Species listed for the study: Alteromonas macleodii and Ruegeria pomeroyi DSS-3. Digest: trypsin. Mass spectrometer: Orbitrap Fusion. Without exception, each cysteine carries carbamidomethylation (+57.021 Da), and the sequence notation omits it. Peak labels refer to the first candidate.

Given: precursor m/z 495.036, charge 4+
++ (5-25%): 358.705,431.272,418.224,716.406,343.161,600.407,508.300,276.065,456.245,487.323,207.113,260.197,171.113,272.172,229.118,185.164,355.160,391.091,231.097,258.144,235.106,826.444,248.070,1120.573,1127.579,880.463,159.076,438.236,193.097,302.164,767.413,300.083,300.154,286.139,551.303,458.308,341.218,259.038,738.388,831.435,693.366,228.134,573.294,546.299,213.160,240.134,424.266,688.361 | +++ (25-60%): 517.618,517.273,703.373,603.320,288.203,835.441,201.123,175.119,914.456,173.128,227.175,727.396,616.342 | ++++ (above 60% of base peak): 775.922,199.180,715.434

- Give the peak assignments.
  y1 +R (175.119), y3 +QK (431.272), y4 +D (546.299), y5 +G (603.320), y5^2 (302.164), y6 +L (716.406), y6^2 (358.705), y7 +D (831.435), y11 (1127.579), y14^2 +GIR (727.396), y15^2 +P (775.922), y15^3 (517.618), y16^2 +T (826.444), y16^3 (551.303), b2 +LI (227.175), y15-NH3^2 (767.413), a2 (199.180), internal DLG (286.139), internal ADL (300.154), internal PGIR (424.266)

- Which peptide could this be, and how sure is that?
  LIVTPGIRPAGADLGDQKR (confidence 99%)

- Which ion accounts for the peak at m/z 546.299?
  The ion observed at m/z 546.299 is y4. It represents the last 4 residues (DQKR), charge 1+.

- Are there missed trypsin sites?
  1, after K18.